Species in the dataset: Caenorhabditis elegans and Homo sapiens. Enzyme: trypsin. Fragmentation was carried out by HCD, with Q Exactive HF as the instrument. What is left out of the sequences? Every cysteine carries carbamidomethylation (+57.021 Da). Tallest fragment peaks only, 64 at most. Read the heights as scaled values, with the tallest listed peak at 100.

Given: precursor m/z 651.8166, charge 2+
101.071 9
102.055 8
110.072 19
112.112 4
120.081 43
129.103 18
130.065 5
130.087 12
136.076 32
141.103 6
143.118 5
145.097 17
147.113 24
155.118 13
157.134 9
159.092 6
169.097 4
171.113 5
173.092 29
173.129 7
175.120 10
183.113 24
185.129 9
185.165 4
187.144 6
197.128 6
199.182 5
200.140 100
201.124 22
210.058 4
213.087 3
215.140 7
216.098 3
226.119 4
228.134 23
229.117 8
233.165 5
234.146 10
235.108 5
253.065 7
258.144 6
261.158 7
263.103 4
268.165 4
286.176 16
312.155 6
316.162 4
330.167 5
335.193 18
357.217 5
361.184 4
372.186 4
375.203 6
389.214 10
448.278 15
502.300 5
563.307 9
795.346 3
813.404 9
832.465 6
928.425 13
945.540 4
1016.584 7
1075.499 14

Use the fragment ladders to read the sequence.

Neutral precursor mass: 1301.619 Da, from m/z 651.8166 at charge 2+.

Reading the y ions from the C-terminus, with water plus a proton (19.018) as the start:
y1 147.113: +128.095 = K
y2 234.146: +87.033 = S
y3 335.193: +101.047 = T
y4 448.278: +113.085 = L/I
y5 563.307: +115.029 = a gap consistent with D
y7 813.404: +250.097 = possibly S + Y
y8 928.425: +115.021 = D
y9 1075.499: +147.074 = F
What remains between the final y ion and the whole peptide (MH+)? 227.13 = possibly A + R, or L/I + N, or Q + V

b ladder, read from the N-terminal end, beginning with a proton (1.007):
b2 228.134: +227.127 = possibly A + R, or L/I + N, or Q + V
b3 375.203: +147.069 = F

Partial sequence: {227.127}FD{250.097}{115.029}LTSK. Mass does not tell L from I, so L stands for either.

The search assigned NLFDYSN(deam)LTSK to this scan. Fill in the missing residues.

NL accounts for the 227.127 gap (calc. 227.127).
YS accounts for the 250.097 gap (calc. 250.095).
N(deam) accounts for the 115.029 gap (calc. 115.027).
Peptide mass: 1301.614 Da (calculated).

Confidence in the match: very strong, 99%
Matched peaks:
y1 147.113
y2 234.146
y3 335.193
y4 448.278
y5 563.307
y7 813.404
y8 928.425
y9 1075.499
b2 228.134
b3 375.203
y1-H2O 129.103
y1-NH3 130.087
a2 200.140
internal-LT-CO 187.144
internal-LT-H2O 197.128
internal-N(deam)L-CO 201.124
internal-LT 215.140
internal-N(deam)L 229.117
internal-LF-CO 233.165
internal-FD-CO 235.108
internal-LF 261.158
internal-FD 263.103
internal-N(deam)LT-H2O 312.155
internal-N(deam)LT 330.167
Imm-F 120.081
Imm-Y 136.076